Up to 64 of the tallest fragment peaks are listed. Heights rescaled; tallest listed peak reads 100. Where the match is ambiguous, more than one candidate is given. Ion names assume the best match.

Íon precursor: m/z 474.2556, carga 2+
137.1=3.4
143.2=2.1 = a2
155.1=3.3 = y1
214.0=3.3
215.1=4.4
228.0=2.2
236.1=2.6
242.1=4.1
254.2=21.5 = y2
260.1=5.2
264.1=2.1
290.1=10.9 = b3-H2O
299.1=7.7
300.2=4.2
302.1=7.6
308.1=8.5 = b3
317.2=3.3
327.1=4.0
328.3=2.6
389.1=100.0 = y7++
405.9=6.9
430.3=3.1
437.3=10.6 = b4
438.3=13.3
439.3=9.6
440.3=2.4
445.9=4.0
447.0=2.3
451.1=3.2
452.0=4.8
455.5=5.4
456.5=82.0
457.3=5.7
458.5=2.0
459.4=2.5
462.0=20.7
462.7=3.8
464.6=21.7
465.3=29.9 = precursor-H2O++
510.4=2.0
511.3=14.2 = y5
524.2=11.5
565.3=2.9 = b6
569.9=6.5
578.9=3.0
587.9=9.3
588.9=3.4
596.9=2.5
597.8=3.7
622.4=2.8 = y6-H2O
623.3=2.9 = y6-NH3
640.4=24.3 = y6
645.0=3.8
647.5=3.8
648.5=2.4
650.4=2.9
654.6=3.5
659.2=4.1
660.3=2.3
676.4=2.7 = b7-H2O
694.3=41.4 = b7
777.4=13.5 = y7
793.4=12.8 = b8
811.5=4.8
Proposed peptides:
1. GIHEGAEVK[+8.0142]: 0.99
Modifications: a heavy SILAC label on K9; Precursor error: +0.3 ppm; Intensity explained: 49%; Protein match: Putative formate dehydrogenase SAV2309 (SAV2309, Q931G2); Species: Staphylococcus aureus

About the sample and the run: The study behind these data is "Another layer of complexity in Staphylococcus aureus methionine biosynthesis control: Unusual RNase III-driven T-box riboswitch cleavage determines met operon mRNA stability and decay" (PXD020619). The sample was sourced from Staphylococcus aureus subsp. aureus str. Newman. The sample was digested using trypsin. Fragmentation method: CID. Fragment m/z values are accurate only to about 0.5.